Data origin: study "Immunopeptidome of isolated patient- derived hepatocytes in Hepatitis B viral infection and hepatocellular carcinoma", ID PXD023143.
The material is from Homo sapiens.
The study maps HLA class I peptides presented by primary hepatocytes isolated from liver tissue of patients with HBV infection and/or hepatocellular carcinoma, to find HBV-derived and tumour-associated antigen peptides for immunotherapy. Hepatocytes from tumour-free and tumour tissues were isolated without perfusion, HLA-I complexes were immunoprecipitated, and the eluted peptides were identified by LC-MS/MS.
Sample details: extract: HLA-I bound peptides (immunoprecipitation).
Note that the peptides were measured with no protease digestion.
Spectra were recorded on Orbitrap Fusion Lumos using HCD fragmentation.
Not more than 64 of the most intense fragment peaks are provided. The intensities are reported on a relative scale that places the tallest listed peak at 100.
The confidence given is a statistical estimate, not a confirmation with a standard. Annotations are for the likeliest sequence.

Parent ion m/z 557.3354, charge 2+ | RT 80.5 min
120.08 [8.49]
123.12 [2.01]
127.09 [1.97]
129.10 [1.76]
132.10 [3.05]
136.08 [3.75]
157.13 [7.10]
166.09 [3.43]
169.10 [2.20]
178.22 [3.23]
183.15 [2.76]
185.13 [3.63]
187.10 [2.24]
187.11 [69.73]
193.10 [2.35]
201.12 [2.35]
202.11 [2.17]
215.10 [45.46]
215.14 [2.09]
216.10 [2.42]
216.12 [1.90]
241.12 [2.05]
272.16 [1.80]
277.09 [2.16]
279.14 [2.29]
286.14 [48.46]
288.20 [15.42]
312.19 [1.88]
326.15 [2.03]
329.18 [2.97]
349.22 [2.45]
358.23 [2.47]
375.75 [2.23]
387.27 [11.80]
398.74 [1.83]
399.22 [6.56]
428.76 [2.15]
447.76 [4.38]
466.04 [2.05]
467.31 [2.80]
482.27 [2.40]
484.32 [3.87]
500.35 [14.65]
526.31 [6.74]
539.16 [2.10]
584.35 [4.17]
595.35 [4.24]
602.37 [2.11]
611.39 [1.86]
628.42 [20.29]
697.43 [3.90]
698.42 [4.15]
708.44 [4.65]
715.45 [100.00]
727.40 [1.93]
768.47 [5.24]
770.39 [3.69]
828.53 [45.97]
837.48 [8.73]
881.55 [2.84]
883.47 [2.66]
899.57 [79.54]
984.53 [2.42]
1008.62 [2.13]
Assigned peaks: 132.10 = y1, 288.20 = y2, 387.27 = y3, 500.35 = y4, 628.42 = y5, 715.45 = y6, 358.23 = y6++, 828.53 = y7, 899.57 = y8, 215.10 = b2, 286.14 = b3, 399.22 = b4, 727.40 = b7, 611.39 = y5-NH3, 697.43 = y6-H2O, 698.42 = y6-NH3, 349.22 = y6-H2O++, 881.55 = y8-H2O, 187.11 = a2, 157.13 = int(AL-CO), 185.13 = int(AL), 201.12 = int(LS), 216.10 = int(SQ), 272.16 = int(ALS), 329.18 = int(LSQ)
Sequence: DVALSQIVRL
Conf.: firm, 99%
Molecular formula: C49H88N14O15; Calculated monoisotopic mass: 1112.6554 Da; Mass error: +0.8 ppm; Share of listed intensity explained: 80%; Backbone bonds with an ion: 8 of 9; Precursor neutral mass: 1112.656 Da